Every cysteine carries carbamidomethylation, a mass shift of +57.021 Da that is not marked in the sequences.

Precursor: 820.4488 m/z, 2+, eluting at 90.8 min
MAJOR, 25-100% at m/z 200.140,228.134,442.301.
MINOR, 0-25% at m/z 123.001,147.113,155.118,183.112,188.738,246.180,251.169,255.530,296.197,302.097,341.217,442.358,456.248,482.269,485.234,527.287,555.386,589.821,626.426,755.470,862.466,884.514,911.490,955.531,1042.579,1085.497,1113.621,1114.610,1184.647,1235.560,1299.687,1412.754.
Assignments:
147.113: y1
246.180: y2
442.301: y4
555.386: y5
626.426: y6
755.470: y7
884.514: y8
955.531: y9
1042.579: y10
1113.621: y11
1184.647: y12
1299.687: y13
1412.754: y14
228.134: b2
341.217: b3
456.248: b4
527.287: b5
1085.497: b11
200.140: a2
296.197: PVV internal
What it could be:
1) NILDAASAEEAIPVVK (prob. 0.99)
Modified residues: none; Calculated mass: 1638.8829 Da; Share of listed intensity explained: 86%; Bond coverage: 13 of 15; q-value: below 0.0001; Species: Bacillus subtilis; Precursor neutral mass: 1638.883 Da; Order not shown by the fragments: N1-I2, P13-V14

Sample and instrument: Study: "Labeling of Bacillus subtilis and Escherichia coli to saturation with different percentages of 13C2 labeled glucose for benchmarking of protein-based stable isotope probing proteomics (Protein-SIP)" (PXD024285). Species listed for the study: Escherichia coli and Bacillus subtilis subsp. subtilis 6051-HGW. Conditions of this sample: strain: ATCC 6051; material: cells; medium: Bacillus minimal medium with glucose; treatment: glucose-2-13C labeling; dose: 0% 13C2 glucose (natural abundance). Peptides were generated by digestion with trypsin. Peptides were fragmented with HCD and the spectra were recorded on Q Exactive Plus.